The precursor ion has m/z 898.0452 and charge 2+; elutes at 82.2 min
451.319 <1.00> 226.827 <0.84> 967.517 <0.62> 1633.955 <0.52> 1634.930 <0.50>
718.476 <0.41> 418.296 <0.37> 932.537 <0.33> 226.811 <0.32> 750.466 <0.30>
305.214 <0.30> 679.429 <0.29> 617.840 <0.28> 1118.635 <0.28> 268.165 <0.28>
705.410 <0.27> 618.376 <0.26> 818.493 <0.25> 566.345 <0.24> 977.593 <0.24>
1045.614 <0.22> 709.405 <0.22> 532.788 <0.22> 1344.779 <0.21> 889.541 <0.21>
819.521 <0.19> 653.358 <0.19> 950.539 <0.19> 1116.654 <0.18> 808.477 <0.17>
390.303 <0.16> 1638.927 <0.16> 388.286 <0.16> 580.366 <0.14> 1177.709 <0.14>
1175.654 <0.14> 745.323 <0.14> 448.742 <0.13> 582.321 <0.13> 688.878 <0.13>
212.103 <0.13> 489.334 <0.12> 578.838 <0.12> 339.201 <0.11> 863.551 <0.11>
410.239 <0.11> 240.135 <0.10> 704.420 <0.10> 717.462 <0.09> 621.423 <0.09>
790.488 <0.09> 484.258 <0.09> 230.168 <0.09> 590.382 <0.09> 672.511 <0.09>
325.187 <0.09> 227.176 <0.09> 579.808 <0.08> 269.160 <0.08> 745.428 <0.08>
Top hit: (+304.21)-IAESINIALDK(+304.21)
Confidence: near certain, 99%
Elemental formula: C68[13C]14H141N15[15N]4O24; Theoretical neutral mass: 1794.0748 Da; Neutral mass: 1794.076 Da; Order not shown by the fragments: none
Labelled peaks:
m/z 451.319: y1
m/z 566.345: y2
m/z 679.429: y3
m/z 750.466: y4
m/z 863.551: y5
m/z 977.593: y6
m/z 1177.709: y8
m/z 418.296: b1
m/z 489.334: b2
m/z 618.376: b3
m/z 705.410: b4
m/z 818.493: b5
m/z 932.537: b6
m/z 1045.614: b7
m/z 1116.654: b8
m/z 1344.779: b10
m/z 390.303: a1
m/z 590.382: a3
m/z 305.214: whole tag

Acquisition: Digestion was done with trypsin. The instrument in this experiment was Orbitrap Fusion Lumos.